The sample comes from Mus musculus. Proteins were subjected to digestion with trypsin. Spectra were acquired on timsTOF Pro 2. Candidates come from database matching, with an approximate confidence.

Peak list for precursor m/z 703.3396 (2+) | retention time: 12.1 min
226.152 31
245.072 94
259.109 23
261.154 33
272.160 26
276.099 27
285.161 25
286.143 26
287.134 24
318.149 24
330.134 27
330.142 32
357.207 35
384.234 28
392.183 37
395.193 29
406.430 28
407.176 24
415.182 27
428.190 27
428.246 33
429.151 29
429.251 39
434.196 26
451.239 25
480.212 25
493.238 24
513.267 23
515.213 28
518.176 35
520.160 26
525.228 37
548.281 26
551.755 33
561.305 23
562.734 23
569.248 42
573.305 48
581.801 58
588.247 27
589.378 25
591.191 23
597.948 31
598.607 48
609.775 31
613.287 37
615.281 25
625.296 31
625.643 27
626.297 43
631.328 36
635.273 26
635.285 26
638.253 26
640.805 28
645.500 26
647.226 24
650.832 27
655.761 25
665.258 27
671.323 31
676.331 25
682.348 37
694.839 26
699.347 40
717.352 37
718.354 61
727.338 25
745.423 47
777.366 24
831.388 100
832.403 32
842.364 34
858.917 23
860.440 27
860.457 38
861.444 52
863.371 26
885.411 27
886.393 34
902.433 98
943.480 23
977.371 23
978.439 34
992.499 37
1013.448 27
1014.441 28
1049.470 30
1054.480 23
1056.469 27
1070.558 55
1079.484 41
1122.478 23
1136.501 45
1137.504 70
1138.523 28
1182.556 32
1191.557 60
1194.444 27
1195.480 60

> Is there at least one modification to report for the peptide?
Yes, the peptide bears oxidation on M5.

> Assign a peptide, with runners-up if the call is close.
GVLSM[Oxidation]ANSGPNTNK, probability 99%

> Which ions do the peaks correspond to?
y2	261.15
b4	357.21
y10-CH4SO^2	493.24
y10^2	525.23
y5	573.31
y6-NH3	613.29
y12^2	625.30
b7-H2O	671.32
precursor-NH3^2	694.84
y7-H2O	699.35
y7	717.35
y8	831.39
y9-NH3	885.41
y9	902.43
y10	1049.47
y11	1136.50

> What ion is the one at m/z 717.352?
You are looking at y7 at m/z 717.352, which corresponds to the last 7 residues (SGPNTNK), charge 1+.

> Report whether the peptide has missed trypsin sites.
None were missed.

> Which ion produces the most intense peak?
The ion y8 gives the peak at m/z 831.388; it corresponds to the last 8 residues (NSGPNTNK), charge 1+.

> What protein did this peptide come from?
RING-type E3 ubiquitin-protein ligase PPIL2 (Ppil2, Q9D787), residues 364 to 377.